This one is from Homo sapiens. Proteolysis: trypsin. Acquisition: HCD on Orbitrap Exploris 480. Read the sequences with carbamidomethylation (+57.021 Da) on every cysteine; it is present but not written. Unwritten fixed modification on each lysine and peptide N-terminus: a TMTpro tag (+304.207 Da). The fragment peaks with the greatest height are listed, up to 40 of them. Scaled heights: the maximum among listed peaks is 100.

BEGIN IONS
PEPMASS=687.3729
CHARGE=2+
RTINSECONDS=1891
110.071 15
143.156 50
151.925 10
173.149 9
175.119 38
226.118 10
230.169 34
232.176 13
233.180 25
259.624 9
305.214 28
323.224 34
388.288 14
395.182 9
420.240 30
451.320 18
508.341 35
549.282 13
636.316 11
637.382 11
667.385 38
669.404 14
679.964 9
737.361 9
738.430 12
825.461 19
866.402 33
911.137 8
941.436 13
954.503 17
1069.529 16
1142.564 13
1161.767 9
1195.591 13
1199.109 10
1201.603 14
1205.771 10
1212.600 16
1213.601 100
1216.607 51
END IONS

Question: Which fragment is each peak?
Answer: y1+ at 451.320; y2+ at 508.341; y3+ at 637.382; y4+ at 738.430; y5+ at 825.461; y6+ at 954.503; b1+ at 420.240; b2+ at 549.282; b3+ at 636.316; b4+ at 737.361; b5+ at 866.402; intact tag at 305.214

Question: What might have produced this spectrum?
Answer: DESTEGK
Estimated confidence: 99%

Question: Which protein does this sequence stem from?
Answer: Apolipoprotein B-100 (APOB, P04114), residues 1081 to 1087.

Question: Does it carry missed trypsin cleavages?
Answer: It has none.